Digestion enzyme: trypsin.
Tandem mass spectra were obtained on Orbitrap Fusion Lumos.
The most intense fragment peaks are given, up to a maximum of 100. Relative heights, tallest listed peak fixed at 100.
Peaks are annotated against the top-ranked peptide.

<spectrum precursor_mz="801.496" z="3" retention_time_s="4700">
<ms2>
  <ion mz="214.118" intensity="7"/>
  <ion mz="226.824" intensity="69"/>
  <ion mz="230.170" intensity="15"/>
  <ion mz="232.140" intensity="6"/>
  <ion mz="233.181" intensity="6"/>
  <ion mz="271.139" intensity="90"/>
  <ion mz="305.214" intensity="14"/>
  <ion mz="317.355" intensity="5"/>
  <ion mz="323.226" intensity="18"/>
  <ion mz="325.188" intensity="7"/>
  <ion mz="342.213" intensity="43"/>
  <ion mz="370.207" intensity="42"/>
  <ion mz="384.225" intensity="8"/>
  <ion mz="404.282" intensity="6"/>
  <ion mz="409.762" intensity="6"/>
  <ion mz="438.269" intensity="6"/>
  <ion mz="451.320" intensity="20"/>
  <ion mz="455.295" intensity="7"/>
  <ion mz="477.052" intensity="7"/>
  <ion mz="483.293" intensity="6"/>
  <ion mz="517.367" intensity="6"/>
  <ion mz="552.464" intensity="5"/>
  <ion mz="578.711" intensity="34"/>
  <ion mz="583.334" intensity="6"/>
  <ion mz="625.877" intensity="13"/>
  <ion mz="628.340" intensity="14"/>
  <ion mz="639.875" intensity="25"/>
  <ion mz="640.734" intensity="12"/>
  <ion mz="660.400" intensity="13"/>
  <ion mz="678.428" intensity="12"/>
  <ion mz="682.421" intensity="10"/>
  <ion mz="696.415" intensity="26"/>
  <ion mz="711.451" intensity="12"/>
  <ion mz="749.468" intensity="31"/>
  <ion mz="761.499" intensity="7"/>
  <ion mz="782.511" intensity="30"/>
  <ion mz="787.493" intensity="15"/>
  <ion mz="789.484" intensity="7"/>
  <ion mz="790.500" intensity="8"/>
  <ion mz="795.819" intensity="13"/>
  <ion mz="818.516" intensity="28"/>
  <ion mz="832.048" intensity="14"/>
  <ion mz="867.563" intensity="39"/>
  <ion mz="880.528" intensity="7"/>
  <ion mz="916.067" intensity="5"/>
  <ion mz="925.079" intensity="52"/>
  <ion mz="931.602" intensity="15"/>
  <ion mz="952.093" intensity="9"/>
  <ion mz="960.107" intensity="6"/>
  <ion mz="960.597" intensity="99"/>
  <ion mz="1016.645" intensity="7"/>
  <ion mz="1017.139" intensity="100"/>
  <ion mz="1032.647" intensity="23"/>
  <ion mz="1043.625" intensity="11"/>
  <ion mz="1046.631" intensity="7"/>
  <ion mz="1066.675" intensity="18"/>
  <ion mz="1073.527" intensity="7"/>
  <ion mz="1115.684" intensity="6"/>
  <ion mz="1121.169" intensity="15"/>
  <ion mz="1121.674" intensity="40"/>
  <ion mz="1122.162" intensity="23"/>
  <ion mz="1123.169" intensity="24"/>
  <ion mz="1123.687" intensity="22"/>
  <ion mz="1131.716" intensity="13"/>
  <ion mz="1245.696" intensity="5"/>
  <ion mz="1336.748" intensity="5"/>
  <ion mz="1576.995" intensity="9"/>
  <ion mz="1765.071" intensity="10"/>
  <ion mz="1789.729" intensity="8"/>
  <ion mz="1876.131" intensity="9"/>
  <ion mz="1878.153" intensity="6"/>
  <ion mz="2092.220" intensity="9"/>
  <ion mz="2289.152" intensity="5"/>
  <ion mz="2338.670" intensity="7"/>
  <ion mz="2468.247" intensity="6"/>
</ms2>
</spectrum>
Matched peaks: y2 +GR 232.140 | y4 +PK(+304.21) 761.499 | y5 +G 818.516 | y5(2+) 409.762 | y6 +L 931.602 | y7 +T 1032.647 | y8 +V 1131.716 | y9(2+) +K(+304.21) 782.511 | y10(2+) +V 832.048 | y11(2+) +A 867.563 | y12(2+) +D 925.079 | y13(2+) +A 960.597 | y14(2+) +L 1017.139 | y15(2+) +V 1066.675 | y15(3+) 711.451 | y16(2+) +N 1123.687 | y16(3+) 749.468 | b3 +GVN 271.139 | b4 +V 370.207 | b5 +L 483.293 | y12-H2O(2+) 916.067 | y13-NH3(2+) 952.093 | a4 342.213 | a5 455.295 | prec-NH3(3+) 795.819 | internal VN 214.118 | intact tag 305.214
Sequence: GVNVLADAVK(+304.21)VTLGPK(+304.21)GR - 0.99
Modified residues: a TMTpro tag on K10 and a TMTpro tag on K16
Calculated mass: 2401.4666 Da
Explained intensity: 55%
Bonds covered: 14 of 17
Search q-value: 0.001